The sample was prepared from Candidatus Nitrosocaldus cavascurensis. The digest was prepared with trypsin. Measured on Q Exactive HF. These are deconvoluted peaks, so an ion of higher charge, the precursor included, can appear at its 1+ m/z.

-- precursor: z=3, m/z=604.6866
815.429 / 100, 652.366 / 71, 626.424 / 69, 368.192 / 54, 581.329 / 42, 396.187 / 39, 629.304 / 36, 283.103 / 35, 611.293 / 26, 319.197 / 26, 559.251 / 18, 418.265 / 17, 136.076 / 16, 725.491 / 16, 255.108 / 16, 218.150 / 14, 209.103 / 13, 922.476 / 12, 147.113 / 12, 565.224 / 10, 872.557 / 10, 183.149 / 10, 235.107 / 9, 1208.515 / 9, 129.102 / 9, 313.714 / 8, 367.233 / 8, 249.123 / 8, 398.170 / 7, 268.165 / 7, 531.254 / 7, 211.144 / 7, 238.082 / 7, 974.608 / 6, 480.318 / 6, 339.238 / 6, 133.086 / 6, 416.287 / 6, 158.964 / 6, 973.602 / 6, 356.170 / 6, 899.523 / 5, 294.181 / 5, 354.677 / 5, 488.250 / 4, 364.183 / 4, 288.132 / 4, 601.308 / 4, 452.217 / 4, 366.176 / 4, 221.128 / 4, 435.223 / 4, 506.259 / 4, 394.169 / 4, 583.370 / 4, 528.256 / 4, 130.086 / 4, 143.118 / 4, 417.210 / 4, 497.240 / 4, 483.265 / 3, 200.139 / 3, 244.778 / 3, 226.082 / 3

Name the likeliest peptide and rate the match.
AHFTATPLTFVPIGVLK - 99%

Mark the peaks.
147.113  y1
416.287  y4
626.424  y6
313.714  y6(2+)
725.491  y7
872.557  y8
973.602  y9
209.103  b2
356.170  b3
528.256  b5
629.304  b6
129.102  y1-H2O
130.086  y1-NH3
583.370  y11-H2O(2+)
611.293  b6-H2O
354.677  b7-H2O(2+)
922.476  b9-H2O
601.308  a6
268.165  internal PIG
367.233  internal VPIG
480.318  internal PIGVL
974.608  y9 M+1